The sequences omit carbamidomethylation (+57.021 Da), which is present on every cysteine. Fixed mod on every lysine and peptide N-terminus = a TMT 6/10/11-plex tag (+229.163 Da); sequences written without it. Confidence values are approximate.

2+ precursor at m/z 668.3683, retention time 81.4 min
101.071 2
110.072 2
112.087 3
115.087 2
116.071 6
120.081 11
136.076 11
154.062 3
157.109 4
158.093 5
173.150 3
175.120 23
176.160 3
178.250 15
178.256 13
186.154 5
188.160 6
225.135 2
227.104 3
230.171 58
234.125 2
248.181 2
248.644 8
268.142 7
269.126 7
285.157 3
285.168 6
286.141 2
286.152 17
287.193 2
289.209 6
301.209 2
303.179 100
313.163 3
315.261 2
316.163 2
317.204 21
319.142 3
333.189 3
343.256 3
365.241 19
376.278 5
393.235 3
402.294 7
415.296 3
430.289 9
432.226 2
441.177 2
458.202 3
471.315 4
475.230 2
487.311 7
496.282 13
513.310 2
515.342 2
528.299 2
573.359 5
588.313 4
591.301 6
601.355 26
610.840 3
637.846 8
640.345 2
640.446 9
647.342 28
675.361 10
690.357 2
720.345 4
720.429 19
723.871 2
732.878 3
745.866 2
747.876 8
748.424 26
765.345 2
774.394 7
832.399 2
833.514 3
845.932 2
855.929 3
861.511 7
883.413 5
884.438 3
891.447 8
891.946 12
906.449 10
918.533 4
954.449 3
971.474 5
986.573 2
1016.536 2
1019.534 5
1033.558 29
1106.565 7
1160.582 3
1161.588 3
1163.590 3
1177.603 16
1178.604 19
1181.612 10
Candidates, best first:
  SIGNFIGDQR	firm, 99%
PTMs: only the fixed ones | Molecular formula: C55[13C]4H95N16[15N]O18 | Theoretical neutral mass: 1334.7146 Da | Error: +5.6 ppm | Intensity explained: 54% | Protein's organism: Desulfitobacterium hafniense
Peaks accounted for:
m/z 101.071: imm Q
m/z 112.087: imm R-NH3
m/z 120.081: imm F
m/z 157.109: y1-H2O
m/z 158.093: y1-NH3
m/z 175.120: y1
m/z 230.171: whole tag
m/z 285.157: internal-IGN
m/z 285.168: y2-H2O
m/z 286.141: internal-IGD
m/z 286.152: y2-NH3
m/z 289.209: a1
m/z 303.179: y2
m/z 317.204: b1
m/z 319.142: internal-GNF
m/z 402.294: a2
m/z 430.289: b2
m/z 432.226: internal-IGNF
m/z 458.202: y4-NH3
m/z 475.230: y4
m/z 487.311: b3
m/z 573.359: a4
m/z 588.313: y5
m/z 601.355: b4
m/z 720.429: a5
m/z 748.424: b5
m/z 832.399: y7-NH3
m/z 833.514: a6
m/z 861.511: b6
m/z 906.449: y8
m/z 918.533: b7
m/z 1016.536: b8-NH3
m/z 1019.534: y9
m/z 1033.558: b8

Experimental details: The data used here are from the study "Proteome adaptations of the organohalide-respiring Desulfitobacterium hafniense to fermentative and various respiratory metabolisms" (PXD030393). Organism of origin: Desulfitobacterium hafniense DCB-2. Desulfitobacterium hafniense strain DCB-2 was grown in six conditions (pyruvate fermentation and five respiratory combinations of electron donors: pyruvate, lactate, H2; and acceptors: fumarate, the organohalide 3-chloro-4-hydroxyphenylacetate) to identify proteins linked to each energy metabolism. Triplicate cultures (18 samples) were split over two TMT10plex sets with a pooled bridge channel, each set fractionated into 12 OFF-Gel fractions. Conditions of this sample: strain: DCB-2; material: cells; extract: OFF-Gel peptide fraction; fraction: 06. The protease here was trypsin. Spectra from Orbitrap Fusion Lumos, fragmentation method HCD.